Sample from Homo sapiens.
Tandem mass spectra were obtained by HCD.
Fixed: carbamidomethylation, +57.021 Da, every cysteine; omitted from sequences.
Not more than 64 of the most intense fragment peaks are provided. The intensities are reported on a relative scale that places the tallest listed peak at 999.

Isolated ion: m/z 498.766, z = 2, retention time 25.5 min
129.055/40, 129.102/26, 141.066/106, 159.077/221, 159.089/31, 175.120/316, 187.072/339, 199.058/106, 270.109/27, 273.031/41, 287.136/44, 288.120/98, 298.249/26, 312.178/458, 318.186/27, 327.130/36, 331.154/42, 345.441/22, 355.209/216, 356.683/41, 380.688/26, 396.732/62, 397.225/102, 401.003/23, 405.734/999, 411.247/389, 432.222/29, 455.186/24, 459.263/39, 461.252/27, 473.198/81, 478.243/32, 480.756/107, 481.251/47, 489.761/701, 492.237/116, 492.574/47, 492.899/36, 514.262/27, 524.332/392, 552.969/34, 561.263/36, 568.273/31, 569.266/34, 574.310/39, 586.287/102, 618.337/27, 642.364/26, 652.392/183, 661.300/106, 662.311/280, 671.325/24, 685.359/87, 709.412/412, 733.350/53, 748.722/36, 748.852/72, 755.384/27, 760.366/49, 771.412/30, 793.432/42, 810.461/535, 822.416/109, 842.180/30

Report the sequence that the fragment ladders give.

The neutral mass calculated from the precursor m/z 498.766 and charge 2+ is 995.517 Da.

The y ladder begins at 19.018 (water plus a proton) and is read from the C-terminus:
y1 175.120: +156.102 = R
y2 312.178: +137.058 = H
y3 411.247: +99.069 = V
y4 524.332: +113.085 = L/I
y5 652.392: +128.060 = Q
y6 709.412: +57.020 = G
y7 810.461: +101.049 = T
How far from the last y ion to MH+? 186.06 = maybe W, or A + D, or E + G; order not shown

b ions, from the N-terminus, starting at a proton (1.007):
b(n) 187.072: +186.065 = maybe W, or A + D, or E + G; order not shown
b(n) 288.120: +101.048 = T
b(n) 473.198: +185.078 = maybe A + N, or G + Q; order not shown
b(n) 586.287: +113.089 = L/I
b(n) 685.359: +99.072 = V
b(n) 822.416: +137.057 = H
From the last b ion up to MH+ less water: 156.10 = R

Result: <186.065>TGQLVHR, incomplete where a mass is shown. L is written for L/I.

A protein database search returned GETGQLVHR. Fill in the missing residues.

The gap of 186.065 is GE, calculated 186.064.
Total: 995.515 Da calculated, 995.517 Da from the precursor.

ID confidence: 0.99
Labelled peaks:
159.077: a2
175.120: y1
187.072: b2
270.109: b3-18
287.136: internal TGQ
288.120: b3
312.178: y2
318.186: y5-17^2
327.130: b4-18
355.209: y6^2
396.732: y7-18^2
397.225: y7-17^2
405.734: y7^2
411.247: y3
455.186: b5-18
461.252: y8-18^2
473.198: b5
489.761: p-18^2
524.332: y4
568.273: b6-18
586.287: b6
652.392: y5
685.359: b7
709.412: y6
793.432: y7-17
810.461: y7
822.416: b8